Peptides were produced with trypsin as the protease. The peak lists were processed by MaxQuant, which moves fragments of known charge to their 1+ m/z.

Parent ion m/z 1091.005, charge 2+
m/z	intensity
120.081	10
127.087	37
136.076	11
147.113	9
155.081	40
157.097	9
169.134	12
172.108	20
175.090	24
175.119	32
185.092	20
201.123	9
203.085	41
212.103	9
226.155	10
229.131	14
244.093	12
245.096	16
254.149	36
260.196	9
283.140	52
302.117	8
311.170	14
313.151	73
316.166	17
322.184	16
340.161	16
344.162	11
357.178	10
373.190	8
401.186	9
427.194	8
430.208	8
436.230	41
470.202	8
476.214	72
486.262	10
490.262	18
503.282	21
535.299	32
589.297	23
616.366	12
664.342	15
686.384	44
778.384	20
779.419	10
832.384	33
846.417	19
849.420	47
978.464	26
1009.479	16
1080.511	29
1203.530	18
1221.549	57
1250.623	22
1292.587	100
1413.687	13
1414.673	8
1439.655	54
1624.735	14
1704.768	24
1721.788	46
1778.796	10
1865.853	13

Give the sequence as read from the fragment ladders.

The neutral mass of the precursor (m/z 1091.005, 2+) is 2179.995 Da.

y series, read from the C-terminus, beginning at water plus a proton (19.018):
y1 175.119: +156.101 = R
y2 322.184: +147.065 = F
y3 436.230: +114.046 = N
y4 535.299: +99.069 = V
y5 664.342: +129.043 = E
y6 778.384: +114.042 = N
y7 849.420: +71.036 = A
y8 978.464: +129.044 = E
y10 1221.549: +243.085 = a gap that could be D + Q, or E + N, or G + W
y11 1292.587: +71.038 = A
y12 1439.655: +147.068 = F
y14 1624.735: +185.080 = a gap that could be A + N, or G + Q
y15 1721.788: +97.053 = P
y16 1778.796: +57.008 = G
From the final y ion to the full peptide (MH+): 402.21 = residues not identified by this step

b series from the N-terminal end, starting value H+ (1.007):
b2 203.085: +202.078 = a gap that could be A + M, or D + S, or T + T
b3 316.166: +113.081 = L/I

Joining the ladders at b 316.166 and y 1778.796: 87.05 = S

These singly charged ions give only part of the sequence: <gap 202.078>LSGP<gap 185.080>FA<gap 243.085>EANEVNFR. I and L are not distinguished.

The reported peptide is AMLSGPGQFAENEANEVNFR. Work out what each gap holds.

AM weighs 202.078, for the gap of 202.078.
GQ weighs 185.080, for the gap of 185.080.
EN weighs 243.086, for the gap of 243.085.
The whole peptide comes to 2179.996 Da, against 2179.995 measured.

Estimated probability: 99%
Identified fragments: y1 at 175.12, y2 at 322.18, y3 at 436.23, y4 at 535.30, y5 at 664.34, y6 at 778.38, y7 at 849.42, y8 at 978.46, y10 at 1221.55, y11 at 1292.59, y12 at 1439.66, y14 at 1624.74, y15 at 1721.79, y16 at 1778.80, y17 at 1865.85, b2 at 203.09, b3 at 316.17, y15-17 at 1704.77, a2 at 175.09, int GP-28 at 127.09, int GP at 155.08, int LS at 201.12, int GPG at 212.10, int EN at 244.09, int PGQ at 283.14, int GPGQ at 340.16, int PGQF at 430.21, int QFAE at 476.21, imm. F at 120.08